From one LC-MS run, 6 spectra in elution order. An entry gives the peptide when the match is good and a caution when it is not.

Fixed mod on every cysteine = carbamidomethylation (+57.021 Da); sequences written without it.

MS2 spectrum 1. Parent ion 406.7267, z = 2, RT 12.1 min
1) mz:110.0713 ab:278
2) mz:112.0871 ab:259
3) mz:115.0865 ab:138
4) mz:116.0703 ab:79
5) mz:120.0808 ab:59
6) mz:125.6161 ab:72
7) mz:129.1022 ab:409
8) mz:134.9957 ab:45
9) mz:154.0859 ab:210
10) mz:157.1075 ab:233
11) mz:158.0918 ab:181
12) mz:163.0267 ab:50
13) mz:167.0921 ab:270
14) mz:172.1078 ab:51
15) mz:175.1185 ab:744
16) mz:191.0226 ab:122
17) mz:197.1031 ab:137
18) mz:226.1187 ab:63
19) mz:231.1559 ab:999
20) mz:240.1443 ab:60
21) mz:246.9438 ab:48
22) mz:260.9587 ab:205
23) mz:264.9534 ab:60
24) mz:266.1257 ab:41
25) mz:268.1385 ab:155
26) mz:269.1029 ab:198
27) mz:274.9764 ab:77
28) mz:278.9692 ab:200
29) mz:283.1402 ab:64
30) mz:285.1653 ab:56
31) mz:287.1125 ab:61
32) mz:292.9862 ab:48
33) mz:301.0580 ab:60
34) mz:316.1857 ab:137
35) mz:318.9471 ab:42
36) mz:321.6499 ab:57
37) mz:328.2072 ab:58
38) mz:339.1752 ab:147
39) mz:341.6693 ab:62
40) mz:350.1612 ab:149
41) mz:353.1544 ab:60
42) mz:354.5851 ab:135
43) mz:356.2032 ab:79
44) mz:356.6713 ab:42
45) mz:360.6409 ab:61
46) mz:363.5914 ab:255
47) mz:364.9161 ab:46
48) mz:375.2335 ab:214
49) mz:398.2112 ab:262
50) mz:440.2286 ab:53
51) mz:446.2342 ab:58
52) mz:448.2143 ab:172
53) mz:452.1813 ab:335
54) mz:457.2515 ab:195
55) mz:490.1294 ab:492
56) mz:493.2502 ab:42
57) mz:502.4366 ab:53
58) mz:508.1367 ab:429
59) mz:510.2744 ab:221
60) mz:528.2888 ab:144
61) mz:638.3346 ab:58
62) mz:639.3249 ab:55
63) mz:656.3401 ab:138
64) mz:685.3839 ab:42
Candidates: no reliable match

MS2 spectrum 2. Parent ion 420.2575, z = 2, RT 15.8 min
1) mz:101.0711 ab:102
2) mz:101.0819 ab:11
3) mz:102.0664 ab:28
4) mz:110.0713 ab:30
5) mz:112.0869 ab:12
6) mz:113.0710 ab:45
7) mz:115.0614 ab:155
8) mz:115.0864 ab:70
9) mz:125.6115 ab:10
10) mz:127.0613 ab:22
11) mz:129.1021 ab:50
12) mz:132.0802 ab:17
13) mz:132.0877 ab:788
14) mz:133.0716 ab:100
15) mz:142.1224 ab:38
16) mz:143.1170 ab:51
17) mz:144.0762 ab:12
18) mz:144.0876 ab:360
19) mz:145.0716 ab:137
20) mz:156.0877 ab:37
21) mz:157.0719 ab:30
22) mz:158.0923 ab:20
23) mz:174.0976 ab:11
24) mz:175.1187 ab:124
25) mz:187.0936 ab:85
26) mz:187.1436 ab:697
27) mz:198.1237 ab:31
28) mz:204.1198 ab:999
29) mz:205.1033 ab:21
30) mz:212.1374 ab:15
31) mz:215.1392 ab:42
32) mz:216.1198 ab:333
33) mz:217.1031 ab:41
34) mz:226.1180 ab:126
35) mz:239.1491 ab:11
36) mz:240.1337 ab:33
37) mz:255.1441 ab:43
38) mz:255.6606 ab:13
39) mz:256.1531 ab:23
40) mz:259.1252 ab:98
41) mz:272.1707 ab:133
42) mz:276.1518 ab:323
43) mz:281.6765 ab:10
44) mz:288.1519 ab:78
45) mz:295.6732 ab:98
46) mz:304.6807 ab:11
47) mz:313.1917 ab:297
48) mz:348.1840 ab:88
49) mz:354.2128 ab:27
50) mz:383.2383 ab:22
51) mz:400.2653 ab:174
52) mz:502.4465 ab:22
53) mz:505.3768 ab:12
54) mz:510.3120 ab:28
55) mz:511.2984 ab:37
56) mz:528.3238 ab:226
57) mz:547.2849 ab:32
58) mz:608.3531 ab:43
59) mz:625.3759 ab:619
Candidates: {"TLPQKPR": "99%"}
Chemical formula: C37H66N12O10
Bond coverage: 5 of 6
Source protein: Uteroglobin (SCGB1A1, P11684)
Peptide ends: one end was not made by the enzyme
Fragment annotation:
1) mz:101.0711 ab:102 immonium Q
2) mz:101.0819 ab:11 none
3) mz:102.0664 ab:28 none
4) mz:110.0713 ab:30 none
5) mz:112.0869 ab:12 immonium R-NH3
6) mz:113.0710 ab:45 none
7) mz:115.0614 ab:155 none
8) mz:115.0864 ab:70 none
9) mz:125.6115 ab:10 none
10) mz:127.0613 ab:22 none
11) mz:129.1021 ab:50 none
12) mz:132.0802 ab:17 none
13) mz:132.0877 ab:788 none
14) mz:133.0716 ab:100 none
15) mz:142.1224 ab:38 none
16) mz:143.1170 ab:51 none
17) mz:144.0762 ab:12 none
18) mz:144.0876 ab:360 none
19) mz:145.0716 ab:137 none
20) mz:156.0877 ab:37 none
21) mz:157.0719 ab:30 none
22) mz:158.0923 ab:20 y1-NH3+
23) mz:174.0976 ab:11 none
24) mz:175.1187 ab:124 y1+
25) mz:187.0936 ab:85 none
26) mz:187.1436 ab:697 a2+
27) mz:198.1237 ab:31 none
28) mz:204.1198 ab:999 none
29) mz:205.1033 ab:21 none
30) mz:212.1374 ab:15 none
31) mz:215.1392 ab:42 b2+
32) mz:216.1198 ab:333 none
33) mz:217.1031 ab:41 none
34) mz:226.1180 ab:126 none
35) mz:239.1491 ab:11 none
36) mz:240.1337 ab:33 none
37) mz:255.1441 ab:43 y2-NH3+
38) mz:255.6606 ab:13 none
39) mz:256.1531 ab:23 y4-NH3++
40) mz:259.1252 ab:98 none
41) mz:272.1707 ab:133 y2+
42) mz:276.1518 ab:323 none
43) mz:281.6765 ab:10 none
44) mz:288.1519 ab:78 none
45) mz:295.6732 ab:98 none
46) mz:304.6807 ab:11 y5-NH3++
47) mz:313.1917 ab:297 y5++
48) mz:348.1840 ab:88 none
49) mz:354.2128 ab:27 int PQK
50) mz:383.2383 ab:22 y3-NH3+
51) mz:400.2653 ab:174 y3+
52) mz:502.4465 ab:22 none
53) mz:505.3768 ab:12 none
54) mz:510.3120 ab:28 y4-H2O+
55) mz:511.2984 ab:37 y4-NH3+
56) mz:528.3238 ab:226 y4+
57) mz:547.2849 ab:32 none
58) mz:608.3531 ab:43 y5-NH3+
59) mz:625.3759 ab:619 y5+

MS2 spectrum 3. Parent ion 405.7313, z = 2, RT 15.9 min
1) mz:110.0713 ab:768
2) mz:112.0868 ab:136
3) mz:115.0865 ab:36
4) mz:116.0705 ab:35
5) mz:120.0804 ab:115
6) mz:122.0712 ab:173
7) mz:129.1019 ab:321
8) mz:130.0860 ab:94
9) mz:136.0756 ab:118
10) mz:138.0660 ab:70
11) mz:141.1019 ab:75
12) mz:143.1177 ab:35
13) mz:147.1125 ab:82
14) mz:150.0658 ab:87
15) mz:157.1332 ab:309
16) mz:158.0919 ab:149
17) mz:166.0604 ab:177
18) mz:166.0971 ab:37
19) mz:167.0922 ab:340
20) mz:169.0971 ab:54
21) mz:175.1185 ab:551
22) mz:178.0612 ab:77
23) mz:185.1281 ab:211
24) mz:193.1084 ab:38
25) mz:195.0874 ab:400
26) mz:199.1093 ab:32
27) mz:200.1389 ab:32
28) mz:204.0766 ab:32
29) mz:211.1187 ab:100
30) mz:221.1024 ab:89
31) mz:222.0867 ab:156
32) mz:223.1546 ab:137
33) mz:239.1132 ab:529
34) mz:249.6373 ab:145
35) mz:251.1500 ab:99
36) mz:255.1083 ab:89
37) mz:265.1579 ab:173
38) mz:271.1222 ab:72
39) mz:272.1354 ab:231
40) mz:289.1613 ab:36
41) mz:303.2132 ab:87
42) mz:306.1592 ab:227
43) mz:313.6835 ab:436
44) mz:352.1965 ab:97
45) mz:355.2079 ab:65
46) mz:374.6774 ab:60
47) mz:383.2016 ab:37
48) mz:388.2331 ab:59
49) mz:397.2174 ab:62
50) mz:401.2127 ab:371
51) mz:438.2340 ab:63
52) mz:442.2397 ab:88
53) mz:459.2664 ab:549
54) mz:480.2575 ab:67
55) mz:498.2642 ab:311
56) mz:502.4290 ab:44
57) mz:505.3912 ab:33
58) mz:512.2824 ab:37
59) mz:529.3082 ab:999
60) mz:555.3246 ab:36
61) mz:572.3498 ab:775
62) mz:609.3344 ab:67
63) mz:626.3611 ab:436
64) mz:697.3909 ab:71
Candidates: {"THLAVNR": "99%"}
Chemical formula: C34H59N13O10
Bond coverage: 6 of 6
Source protein: Transketolase (TKT, P29401)
Peptide ends: one end was not made by the enzyme
Fragment annotation:
1) mz:110.0713 ab:768 immonium H
2) mz:112.0868 ab:136 immonium R-NH3
3) mz:115.0865 ab:36 none
4) mz:116.0705 ab:35 none
5) mz:120.0804 ab:115 none
6) mz:122.0712 ab:173 none
7) mz:129.1019 ab:321 none
8) mz:130.0860 ab:94 none
9) mz:136.0756 ab:118 none
10) mz:138.0660 ab:70 none
11) mz:141.1019 ab:75 none
12) mz:143.1177 ab:35 none
13) mz:147.1125 ab:82 none
14) mz:150.0658 ab:87 none
15) mz:157.1332 ab:309 none
16) mz:158.0919 ab:149 y1-NH3+
17) mz:166.0604 ab:177 none
18) mz:166.0971 ab:37 none
19) mz:167.0922 ab:340 none
20) mz:169.0971 ab:54 none
21) mz:175.1185 ab:551 y1+
22) mz:178.0612 ab:77 none
23) mz:185.1281 ab:211 none
24) mz:193.1084 ab:38 none
25) mz:195.0874 ab:400 none
26) mz:199.1093 ab:32 none
27) mz:200.1389 ab:32 none
28) mz:204.0766 ab:32 none
29) mz:211.1187 ab:100 a2+
30) mz:221.1024 ab:89 b2-H2O+
31) mz:222.0867 ab:156 none
32) mz:223.1546 ab:137 none
33) mz:239.1132 ab:529 b2+
34) mz:249.6373 ab:145 none
35) mz:251.1500 ab:99 none
36) mz:255.1083 ab:89 none
37) mz:265.1579 ab:173 none
38) mz:271.1222 ab:72 none
39) mz:272.1354 ab:231 y2-NH3+
40) mz:289.1613 ab:36 y2+
41) mz:303.2132 ab:87 none
42) mz:306.1592 ab:227 none
43) mz:313.6835 ab:436 none
44) mz:352.1965 ab:97 b3+
45) mz:355.2079 ab:65 y6++
46) mz:374.6774 ab:60 none
47) mz:383.2016 ab:37 none
48) mz:388.2331 ab:59 y3+
49) mz:397.2174 ab:62 p-NH3++
50) mz:401.2127 ab:371 none
51) mz:438.2340 ab:63 none
52) mz:442.2397 ab:88 y4-NH3+
53) mz:459.2664 ab:549 y4+
54) mz:480.2575 ab:67 none
55) mz:498.2642 ab:311 none
56) mz:502.4290 ab:44 none
57) mz:505.3912 ab:33 none
58) mz:512.2824 ab:37 none
59) mz:529.3082 ab:999 none
60) mz:555.3246 ab:36 y5-NH3+
61) mz:572.3498 ab:775 y5+
62) mz:609.3344 ab:67 none
63) mz:626.3611 ab:436 none
64) mz:697.3909 ab:71 none

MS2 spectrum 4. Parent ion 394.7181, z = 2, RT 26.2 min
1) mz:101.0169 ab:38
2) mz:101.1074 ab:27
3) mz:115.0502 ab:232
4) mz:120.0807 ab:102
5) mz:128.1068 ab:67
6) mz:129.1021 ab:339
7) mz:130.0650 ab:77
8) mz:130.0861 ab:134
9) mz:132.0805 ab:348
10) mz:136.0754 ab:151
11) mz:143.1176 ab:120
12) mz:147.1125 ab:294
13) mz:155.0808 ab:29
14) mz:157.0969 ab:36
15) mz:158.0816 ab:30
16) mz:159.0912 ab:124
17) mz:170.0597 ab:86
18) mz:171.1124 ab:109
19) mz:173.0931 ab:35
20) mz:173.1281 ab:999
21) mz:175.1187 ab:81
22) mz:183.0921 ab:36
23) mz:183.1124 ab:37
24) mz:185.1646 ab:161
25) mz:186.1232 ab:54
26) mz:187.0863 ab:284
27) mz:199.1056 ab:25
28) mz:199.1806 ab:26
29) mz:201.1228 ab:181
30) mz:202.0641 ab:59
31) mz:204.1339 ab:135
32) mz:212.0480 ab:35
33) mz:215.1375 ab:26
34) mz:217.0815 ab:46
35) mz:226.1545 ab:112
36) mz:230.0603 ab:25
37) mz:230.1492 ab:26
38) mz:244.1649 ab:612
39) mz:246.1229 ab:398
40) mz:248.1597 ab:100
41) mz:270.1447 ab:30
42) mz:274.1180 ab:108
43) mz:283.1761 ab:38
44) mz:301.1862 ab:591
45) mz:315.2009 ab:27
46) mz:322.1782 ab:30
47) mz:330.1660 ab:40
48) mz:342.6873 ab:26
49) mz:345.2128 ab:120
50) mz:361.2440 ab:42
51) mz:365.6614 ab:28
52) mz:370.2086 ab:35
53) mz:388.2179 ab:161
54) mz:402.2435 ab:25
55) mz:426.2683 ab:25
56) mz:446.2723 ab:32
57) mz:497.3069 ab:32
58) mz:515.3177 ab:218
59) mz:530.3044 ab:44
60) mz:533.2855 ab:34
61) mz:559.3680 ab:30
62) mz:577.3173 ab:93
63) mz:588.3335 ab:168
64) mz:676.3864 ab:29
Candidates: {"SWAVTPK": "95%"}
Chemical formula: C37H57N9O10
Bond coverage: 4 of 6
Peptide ends: one end was not made by the enzyme
Fragment annotation:
1) mz:101.0169 ab:38 none
2) mz:101.1074 ab:27 immonium K
3) mz:115.0502 ab:232 none
4) mz:120.0807 ab:102 none
5) mz:128.1068 ab:67 none
6) mz:129.1021 ab:339 y1-H2O+
7) mz:130.0650 ab:77 none
8) mz:130.0861 ab:134 y1-NH3+
9) mz:132.0805 ab:348 none
10) mz:136.0754 ab:151 none
11) mz:143.1176 ab:120 none
12) mz:147.1125 ab:294 y1+
13) mz:155.0808 ab:29 none
14) mz:157.0969 ab:36 none
15) mz:158.0816 ab:30 none
16) mz:159.0912 ab:124 immonium W
17) mz:170.0597 ab:86 none
18) mz:171.1124 ab:109 none
19) mz:173.0931 ab:35 none
20) mz:173.1281 ab:999 none
21) mz:175.1187 ab:81 none
22) mz:183.0921 ab:36 none
23) mz:183.1124 ab:37 none
24) mz:185.1646 ab:161 none
25) mz:186.1232 ab:54 none
26) mz:187.0863 ab:284 none
27) mz:199.1056 ab:25 none
28) mz:199.1806 ab:26 none
29) mz:201.1228 ab:181 none
30) mz:202.0641 ab:59 none
31) mz:204.1339 ab:135 none
32) mz:212.0480 ab:35 none
33) mz:215.1375 ab:26 none
34) mz:217.0815 ab:46 none
35) mz:226.1545 ab:112 y2-H2O+
36) mz:230.0603 ab:25 none
37) mz:230.1492 ab:26 none
38) mz:244.1649 ab:612 y2+
39) mz:246.1229 ab:398 a2+
40) mz:248.1597 ab:100 none
41) mz:270.1447 ab:30 none
42) mz:274.1180 ab:108 b2+
43) mz:283.1761 ab:38 none
44) mz:301.1862 ab:591 none
45) mz:315.2009 ab:27 none
46) mz:322.1782 ab:30 none
47) mz:330.1660 ab:40 none
48) mz:342.6873 ab:26 y6-NH3++
49) mz:345.2128 ab:120 y3+
50) mz:361.2440 ab:42 none
51) mz:365.6614 ab:28 none
52) mz:370.2086 ab:35 none
53) mz:388.2179 ab:161 none
54) mz:402.2435 ab:25 none
55) mz:426.2683 ab:25 y4-H2O+
56) mz:446.2723 ab:32 none
57) mz:497.3069 ab:32 y5-H2O+
58) mz:515.3177 ab:218 y5+
59) mz:530.3044 ab:44 none
60) mz:533.2855 ab:34 none
61) mz:559.3680 ab:30 none
62) mz:577.3173 ab:93 none
63) mz:588.3335 ab:168 none
64) mz:676.3864 ab:29 none

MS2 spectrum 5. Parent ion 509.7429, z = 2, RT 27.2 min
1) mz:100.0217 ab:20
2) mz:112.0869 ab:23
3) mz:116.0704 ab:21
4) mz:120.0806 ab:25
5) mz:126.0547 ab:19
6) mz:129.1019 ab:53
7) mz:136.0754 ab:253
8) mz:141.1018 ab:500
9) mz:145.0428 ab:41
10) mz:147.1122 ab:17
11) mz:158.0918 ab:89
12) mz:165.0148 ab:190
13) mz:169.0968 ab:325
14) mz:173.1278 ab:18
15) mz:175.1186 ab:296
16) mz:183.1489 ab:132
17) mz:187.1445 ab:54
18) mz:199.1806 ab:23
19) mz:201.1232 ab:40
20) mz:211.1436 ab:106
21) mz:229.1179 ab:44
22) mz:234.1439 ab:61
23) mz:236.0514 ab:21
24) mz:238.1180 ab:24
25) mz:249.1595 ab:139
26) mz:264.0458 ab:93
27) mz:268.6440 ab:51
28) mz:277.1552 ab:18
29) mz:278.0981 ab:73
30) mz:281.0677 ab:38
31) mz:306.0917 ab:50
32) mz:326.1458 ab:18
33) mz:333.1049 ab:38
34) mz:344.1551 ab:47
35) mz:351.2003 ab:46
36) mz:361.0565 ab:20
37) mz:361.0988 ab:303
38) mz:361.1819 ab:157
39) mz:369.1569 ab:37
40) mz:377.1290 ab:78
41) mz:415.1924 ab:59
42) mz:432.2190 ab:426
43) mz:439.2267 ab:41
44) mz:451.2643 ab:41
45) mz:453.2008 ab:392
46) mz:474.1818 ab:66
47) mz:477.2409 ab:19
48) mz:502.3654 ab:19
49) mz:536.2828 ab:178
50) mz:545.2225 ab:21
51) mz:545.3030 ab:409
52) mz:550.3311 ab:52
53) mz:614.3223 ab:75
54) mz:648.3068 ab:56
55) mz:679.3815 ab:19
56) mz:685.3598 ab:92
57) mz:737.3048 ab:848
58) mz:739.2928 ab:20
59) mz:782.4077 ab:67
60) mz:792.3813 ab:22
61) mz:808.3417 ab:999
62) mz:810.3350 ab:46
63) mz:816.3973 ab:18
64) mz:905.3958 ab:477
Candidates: {"LPACCLER": "90%"}
Chemical formula: C41H71N13O13S2
Bond coverage: 4 of 7
Source protein: Voltage-dependent T-type calcium channel subunit alpha-1G (CACNA1G, O43497)
Fragment annotation:
1) mz:100.0217 ab:20 none
2) mz:112.0869 ab:23 immonium R-NH3
3) mz:116.0704 ab:21 none
4) mz:120.0806 ab:25 none
5) mz:126.0547 ab:19 none
6) mz:129.1019 ab:53 none
7) mz:136.0754 ab:253 none
8) mz:141.1018 ab:500 int PA-CO
9) mz:145.0428 ab:41 none
10) mz:147.1122 ab:17 none
11) mz:158.0918 ab:89 y1-NH3+
12) mz:165.0148 ab:190 none
13) mz:169.0968 ab:325 int PA
14) mz:173.1278 ab:18 none
15) mz:175.1186 ab:296 y1+
16) mz:183.1489 ab:132 a2+
17) mz:187.1445 ab:54 none
18) mz:199.1806 ab:23 none
19) mz:201.1232 ab:40 none
20) mz:211.1436 ab:106 b2+
21) mz:229.1179 ab:44 none
22) mz:234.1439 ab:61 none
23) mz:236.0514 ab:21 none
24) mz:238.1180 ab:24 none
25) mz:249.1595 ab:139 none
26) mz:264.0458 ab:93 none
27) mz:268.6440 ab:51 none
28) mz:277.1552 ab:18 none
29) mz:278.0981 ab:73 none
30) mz:281.0677 ab:38 none
31) mz:306.0917 ab:50 none
32) mz:326.1458 ab:18 none
33) mz:333.1049 ab:38 none
34) mz:344.1551 ab:47 none
35) mz:351.2003 ab:46 none
36) mz:361.0565 ab:20 none
37) mz:361.0988 ab:303 none
38) mz:361.1819 ab:157 none
39) mz:369.1569 ab:37 y5++
40) mz:377.1290 ab:78 none
41) mz:415.1924 ab:59 none
42) mz:432.2190 ab:426 none
43) mz:439.2267 ab:41 none
44) mz:451.2643 ab:41 none
45) mz:453.2008 ab:392 y7++
46) mz:474.1818 ab:66 none
47) mz:477.2409 ab:19 none
48) mz:502.3654 ab:19 none
49) mz:536.2828 ab:178 none
50) mz:545.2225 ab:21 none
51) mz:545.3030 ab:409 none
52) mz:550.3311 ab:52 none
53) mz:614.3223 ab:75 none
54) mz:648.3068 ab:56 none
55) mz:679.3815 ab:19 none
56) mz:685.3598 ab:92 none
57) mz:737.3048 ab:848 y5+
58) mz:739.2928 ab:20 none
59) mz:782.4077 ab:67 none
60) mz:792.3813 ab:22 none
61) mz:808.3417 ab:999 y6+
62) mz:810.3350 ab:46 none
63) mz:816.3973 ab:18 none
64) mz:905.3958 ab:477 y7+

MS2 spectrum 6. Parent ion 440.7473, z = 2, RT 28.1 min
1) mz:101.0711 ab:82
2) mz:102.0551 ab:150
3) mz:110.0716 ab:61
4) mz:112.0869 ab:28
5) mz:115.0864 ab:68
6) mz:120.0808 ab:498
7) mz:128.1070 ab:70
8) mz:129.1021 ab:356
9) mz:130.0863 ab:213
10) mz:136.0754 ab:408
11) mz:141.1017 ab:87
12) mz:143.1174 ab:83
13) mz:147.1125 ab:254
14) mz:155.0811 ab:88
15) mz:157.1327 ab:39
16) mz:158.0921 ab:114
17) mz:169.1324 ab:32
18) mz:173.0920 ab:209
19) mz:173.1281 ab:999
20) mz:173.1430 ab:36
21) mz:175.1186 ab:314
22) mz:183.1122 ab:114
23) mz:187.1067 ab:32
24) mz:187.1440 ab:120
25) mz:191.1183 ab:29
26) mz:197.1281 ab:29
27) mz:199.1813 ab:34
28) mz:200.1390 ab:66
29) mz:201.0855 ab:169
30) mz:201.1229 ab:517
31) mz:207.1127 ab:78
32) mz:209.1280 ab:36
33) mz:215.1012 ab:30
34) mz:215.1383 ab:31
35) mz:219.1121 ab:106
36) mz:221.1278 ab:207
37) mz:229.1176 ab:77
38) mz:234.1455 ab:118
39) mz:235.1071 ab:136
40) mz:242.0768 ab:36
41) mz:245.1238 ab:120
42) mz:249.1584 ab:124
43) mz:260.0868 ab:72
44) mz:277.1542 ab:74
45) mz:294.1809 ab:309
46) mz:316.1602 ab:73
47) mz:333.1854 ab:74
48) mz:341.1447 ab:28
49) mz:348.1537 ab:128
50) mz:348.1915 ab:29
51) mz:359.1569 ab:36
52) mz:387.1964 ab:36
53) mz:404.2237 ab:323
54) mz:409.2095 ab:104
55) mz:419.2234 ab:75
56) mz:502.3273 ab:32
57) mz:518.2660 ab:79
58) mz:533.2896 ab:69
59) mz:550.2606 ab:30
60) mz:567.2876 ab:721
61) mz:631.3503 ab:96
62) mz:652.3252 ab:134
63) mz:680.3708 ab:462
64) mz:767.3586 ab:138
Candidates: {"TLVYQTR": "90%"}
Chemical formula: C39H65N11O12
Bond coverage: 4 of 6
Source protein: Hydrocephalus-inducing protein homolog (HYDIN, Q4G0P3)
Peptide ends: one end was not made by the enzyme
Fragment annotation:
1) mz:101.0711 ab:82 immonium Q
2) mz:102.0551 ab:150 none
3) mz:110.0716 ab:61 none
4) mz:112.0869 ab:28 immonium R-NH3
5) mz:115.0864 ab:68 none
6) mz:120.0808 ab:498 none
7) mz:128.1070 ab:70 none
8) mz:129.1021 ab:356 none
9) mz:130.0863 ab:213 none
10) mz:136.0754 ab:408 immonium Y
11) mz:141.1017 ab:87 none
12) mz:143.1174 ab:83 none
13) mz:147.1125 ab:254 none
14) mz:155.0811 ab:88 none
15) mz:157.1327 ab:39 none
16) mz:158.0921 ab:114 y1-NH3+
17) mz:169.1324 ab:32 none
18) mz:173.0920 ab:209 none
19) mz:173.1281 ab:999 none
20) mz:173.1430 ab:36 none
21) mz:175.1186 ab:314 y1+
22) mz:183.1122 ab:114 none
23) mz:187.1067 ab:32 none
24) mz:187.1440 ab:120 a2+
25) mz:191.1183 ab:29 none
26) mz:197.1281 ab:29 b2-H2O+
27) mz:199.1813 ab:34 none
28) mz:200.1390 ab:66 none
29) mz:201.0855 ab:169 none
30) mz:201.1229 ab:517 none
31) mz:207.1127 ab:78 none
32) mz:209.1280 ab:36 none
33) mz:215.1012 ab:30 none
34) mz:215.1383 ab:31 b2+
35) mz:219.1121 ab:106 none
36) mz:221.1278 ab:207 none
37) mz:229.1176 ab:77 none
38) mz:234.1455 ab:118 none
39) mz:235.1071 ab:136 none
40) mz:242.0768 ab:36 none
41) mz:245.1238 ab:120 none
42) mz:249.1584 ab:124 none
43) mz:260.0868 ab:72 none
44) mz:277.1542 ab:74 none
45) mz:294.1809 ab:309 none
46) mz:316.1602 ab:73 none
47) mz:333.1854 ab:74 none
48) mz:341.1447 ab:28 none
49) mz:348.1537 ab:128 none
50) mz:348.1915 ab:29 none
51) mz:359.1569 ab:36 none
52) mz:387.1964 ab:36 y3-NH3+
53) mz:404.2237 ab:323 y3+
54) mz:409.2095 ab:104 none
55) mz:419.2234 ab:75 none
56) mz:502.3273 ab:32 none
57) mz:518.2660 ab:79 none
58) mz:533.2896 ab:69 none
59) mz:550.2606 ab:30 y4-NH3+
60) mz:567.2876 ab:721 y4+
61) mz:631.3503 ab:96 none
62) mz:652.3252 ab:134 none
63) mz:680.3708 ab:462 none
64) mz:767.3586 ab:138 none

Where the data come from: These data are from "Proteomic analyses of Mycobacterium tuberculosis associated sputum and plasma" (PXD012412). Organisms in this study: Mycobacterium tuberculosis and Homo sapiens. The sample: extract: FASP tryptic digest. Enzymatic digestion was performed using trypsin. Which instrument and fragmentation? Q Exactive and HCD.